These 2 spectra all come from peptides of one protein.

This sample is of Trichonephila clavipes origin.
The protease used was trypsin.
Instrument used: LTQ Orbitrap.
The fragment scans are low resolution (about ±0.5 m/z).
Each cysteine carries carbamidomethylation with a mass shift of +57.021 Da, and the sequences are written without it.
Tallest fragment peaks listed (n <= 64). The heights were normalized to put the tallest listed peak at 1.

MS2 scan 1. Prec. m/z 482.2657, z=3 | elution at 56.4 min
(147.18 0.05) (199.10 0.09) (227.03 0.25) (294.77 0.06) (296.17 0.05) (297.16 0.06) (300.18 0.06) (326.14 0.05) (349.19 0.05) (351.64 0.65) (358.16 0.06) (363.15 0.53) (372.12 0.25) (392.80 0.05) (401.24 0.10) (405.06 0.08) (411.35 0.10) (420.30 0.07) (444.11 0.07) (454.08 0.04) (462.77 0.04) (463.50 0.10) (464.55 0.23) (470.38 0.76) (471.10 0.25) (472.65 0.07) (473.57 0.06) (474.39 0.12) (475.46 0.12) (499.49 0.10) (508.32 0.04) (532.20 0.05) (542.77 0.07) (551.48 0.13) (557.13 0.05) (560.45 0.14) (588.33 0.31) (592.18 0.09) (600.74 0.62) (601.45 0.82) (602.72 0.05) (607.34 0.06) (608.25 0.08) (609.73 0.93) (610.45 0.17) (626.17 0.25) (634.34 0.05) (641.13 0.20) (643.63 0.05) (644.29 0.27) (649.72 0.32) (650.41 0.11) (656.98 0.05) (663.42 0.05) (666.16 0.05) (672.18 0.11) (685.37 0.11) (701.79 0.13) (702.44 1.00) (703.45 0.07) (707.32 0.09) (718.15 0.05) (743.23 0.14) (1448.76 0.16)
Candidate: ILVSSGSVNNNNVK, probability 99%
Peaks accounted for: 147.18 [y(1)], 199.10 [a(2)], 227.03 [b(2)], 294.77 [y(5)++], 326.14 [b(3)], 351.64 [y(6)++], 363.15 [b(8)-H2O++], 372.12 [b(8)++], 401.24 [y(7)++], 420.30 [b(9)-H2O++], 464.55 [y(9)-H2O++ or y(9)-NH3++], 474.39 [y(4)], 551.48 [y(11)-H2O++], 557.13 [b(6)], 560.45 [y(11)++], 588.33 [y(5)], 600.74 [b(12)++], 609.73 [y(12)++], 641.13 [b(13)-H2O++], 644.29 [b(7)], 649.72 [b(13)++], 685.37 [y(6)-NH3], 702.44 [y(6)], 703.45 [y(6) iso1], 743.23 [b(8)]

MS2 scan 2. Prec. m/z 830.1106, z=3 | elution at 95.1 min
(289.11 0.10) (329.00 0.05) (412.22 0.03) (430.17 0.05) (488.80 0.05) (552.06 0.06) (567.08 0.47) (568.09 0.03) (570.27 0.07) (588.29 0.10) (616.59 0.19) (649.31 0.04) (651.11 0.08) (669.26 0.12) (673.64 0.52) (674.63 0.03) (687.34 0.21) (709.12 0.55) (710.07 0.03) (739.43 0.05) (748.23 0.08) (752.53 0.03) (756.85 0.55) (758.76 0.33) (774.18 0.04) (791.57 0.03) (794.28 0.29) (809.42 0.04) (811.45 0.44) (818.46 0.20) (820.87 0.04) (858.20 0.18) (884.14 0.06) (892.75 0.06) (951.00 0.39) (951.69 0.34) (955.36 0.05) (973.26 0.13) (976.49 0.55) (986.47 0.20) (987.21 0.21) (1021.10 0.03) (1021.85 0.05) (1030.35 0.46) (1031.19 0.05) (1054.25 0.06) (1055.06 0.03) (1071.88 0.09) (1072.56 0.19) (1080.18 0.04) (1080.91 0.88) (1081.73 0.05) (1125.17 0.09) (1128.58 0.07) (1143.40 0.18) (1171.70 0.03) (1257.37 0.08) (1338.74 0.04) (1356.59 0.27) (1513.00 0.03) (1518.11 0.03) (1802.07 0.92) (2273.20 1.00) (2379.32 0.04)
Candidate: SQITSAVSQAVANVRPGSSPAVYAK, probability 99%
Peaks accounted for: 329.00 [b(3)], 412.22 [b(4)-H2O], 430.17 [b(4)], 488.80 [y(10)++], 567.08 [y(11)++], 570.27 [b(6)-H2O], 588.29 [b(6)], 616.59 [y(12)++], 669.26 [b(7)-H2O], 673.64 [y(13)++], 687.34 [b(7)], 709.12 [y(14)++], 748.23 [b(15)-H2O++ or b(15)-NH3++], 756.85 [b(15)++], 758.76 [y(15)++ or y(23)+++], 774.18 [b(8)], 794.28 [y(16)++], 858.20 [y(17)++], 951.00 [y(19)++], 955.36 [b(10)-H2O], 973.26 [b(10)], 976.49 [y(10)], 986.47 [y(20)++], 1021.10 [y(21)-H2O++], 1030.35 [y(21)++], 1071.88 [y(22)-H2O++ or y(22)-NH3++], 1072.56 [b(11)], 1080.91 [y(22)++], 1143.40 [b(12)], 1171.70 [b(24)++], 1257.37 [b(13)], 1338.74 [b(14)-H2O], 1356.59 [b(14)], 1513.00 [b(15)], 1802.07 [y(18)], 2273.20 [y(23)]

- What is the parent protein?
  Aciniform spidroin 1A variant 1 (AcSp1A1, A0A8X6WHC4).